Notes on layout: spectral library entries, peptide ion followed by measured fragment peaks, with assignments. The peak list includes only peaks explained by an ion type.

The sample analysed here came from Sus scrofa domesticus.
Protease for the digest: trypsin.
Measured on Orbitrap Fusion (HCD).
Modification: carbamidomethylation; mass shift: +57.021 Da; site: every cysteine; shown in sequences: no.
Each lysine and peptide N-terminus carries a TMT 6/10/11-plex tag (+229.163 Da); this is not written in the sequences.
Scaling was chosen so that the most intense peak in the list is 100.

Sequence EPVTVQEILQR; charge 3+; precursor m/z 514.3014
```
mass=101.071;height=12 "Imm-Q"
mass=175.119;height=53 "y1"
mass=228.134;height=11 "VQ internal"
mass=230.170;height=43 "tag ion"
mass=242.150;height=11 "LQ internal"
mass=258.108;height=18 "QE internal"
mass=286.151;height=21 "y2-NH3"
mass=303.177;height=20 "y2"
mass=331.218;height=19 "a1"
mass=359.213;height=100 "b1"
mass=384.722;height=12 "y6-H2O++"
mass=399.235;height=11 "y3-NH3"
mass=416.261;height=39 "y3"
mass=456.265;height=54 "b2"
mass=527.339;height=31 "a3"
mass=529.345;height=49 "y4"
mass=555.334;height=72 "b3"
mass=628.387;height=13 "a4"
mass=638.370;height=79 "b4-H2O"
mass=656.381;height=81 "b4"
mass=658.387;height=63 "y5"
mass=755.449;height=16 "b5"
mass=769.421;height=34 "y6-NH3"
mass=786.446;height=57 "y6"
mass=885.514;height=10 "y7"
```
Conf.: very high